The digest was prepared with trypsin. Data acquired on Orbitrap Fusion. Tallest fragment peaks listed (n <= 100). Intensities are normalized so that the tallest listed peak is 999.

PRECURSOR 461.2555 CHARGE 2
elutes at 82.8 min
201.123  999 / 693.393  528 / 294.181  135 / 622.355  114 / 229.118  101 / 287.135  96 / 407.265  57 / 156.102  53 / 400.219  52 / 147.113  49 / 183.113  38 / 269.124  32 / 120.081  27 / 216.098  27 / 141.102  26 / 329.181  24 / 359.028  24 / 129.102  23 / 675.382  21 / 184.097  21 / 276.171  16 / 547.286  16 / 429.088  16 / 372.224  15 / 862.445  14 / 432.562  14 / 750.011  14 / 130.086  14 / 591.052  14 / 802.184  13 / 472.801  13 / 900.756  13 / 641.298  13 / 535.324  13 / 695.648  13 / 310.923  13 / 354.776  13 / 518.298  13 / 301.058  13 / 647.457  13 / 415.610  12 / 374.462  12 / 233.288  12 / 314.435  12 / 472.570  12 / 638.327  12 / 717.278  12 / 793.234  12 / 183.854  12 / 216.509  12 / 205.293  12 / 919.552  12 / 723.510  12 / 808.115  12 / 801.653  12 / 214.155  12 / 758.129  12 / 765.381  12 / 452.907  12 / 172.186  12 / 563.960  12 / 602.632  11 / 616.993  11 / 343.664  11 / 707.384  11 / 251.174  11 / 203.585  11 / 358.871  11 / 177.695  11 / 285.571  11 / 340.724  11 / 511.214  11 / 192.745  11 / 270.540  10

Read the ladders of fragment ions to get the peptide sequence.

The 2+ precursor at m/z 461.2555 corresponds to a neutral mass of 920.496 Da.

y ladder, read from the C-terminal end, beginning with water plus a proton (19.018):
y1 147.113: +128.095 = K
y2 294.181: +147.068 = F
y3 407.265: +113.084 = L/I
y4 535.324: +128.059 = Q
y5 622.355: +87.031 = S
y6 693.393: +71.038 = A
Beyond the last y ion, up to the whole peptide (MH+): 228.11 = a gap consistent with D + L/I, or E + V, or M + P

These steps get as far as [228.11 Da]ASQLFK, leaving the gaps open. L = Leu or Ile.

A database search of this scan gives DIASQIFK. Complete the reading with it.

228.11 = DI (calculated 228.111)
The peptide's calculated mass is 920.497 Da.

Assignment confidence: 0.99
Peak assignments: F immonium (120.081), y1-H2O (129.102), y1-NH3 (130.086), y1 (147.113), a2 (201.123), SQ internal (216.098), b2 (229.118), ASQ-H2O internal (269.124), y2-H2O (276.171), ASQ internal (287.135), y2 (294.181), SQI internal (329.181), IASQ internal (400.219), y3 (407.265), y4-NH3 (518.298), y4 (535.324), y5 (622.355), y6-H2O (675.382), y6 (693.393)